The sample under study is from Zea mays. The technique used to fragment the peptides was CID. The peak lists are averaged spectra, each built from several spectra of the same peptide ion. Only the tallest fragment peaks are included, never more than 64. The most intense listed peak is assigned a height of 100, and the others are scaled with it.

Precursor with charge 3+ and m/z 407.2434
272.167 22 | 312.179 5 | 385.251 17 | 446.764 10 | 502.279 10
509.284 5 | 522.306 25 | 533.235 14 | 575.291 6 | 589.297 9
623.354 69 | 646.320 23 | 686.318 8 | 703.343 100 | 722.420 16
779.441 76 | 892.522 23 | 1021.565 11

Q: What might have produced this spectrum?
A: VVELGVTHIPR
Probability correct: 99%
Runners-up: n/a

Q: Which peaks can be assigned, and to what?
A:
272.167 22 y2 | 312.179 5 y5²⁺ | 385.251 17 y3 | 446.764 10 y8²⁺ | 502.279 10 y9-H2O²⁺
509.284 5 unassigned | 522.306 25 y4 | 533.235 14 unassigned | 575.291 6 unassigned | 589.297 9 unassigned
623.354 69 y5 | 646.320 23 unassigned | 686.318 8 unassigned | 703.343 100 unassigned | 722.420 16 y6
779.441 76 y7 | 892.522 23 y8 | 1021.565 11 y9

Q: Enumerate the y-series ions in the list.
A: y2, y3, y4, y5, y6, y7, y8 and y9.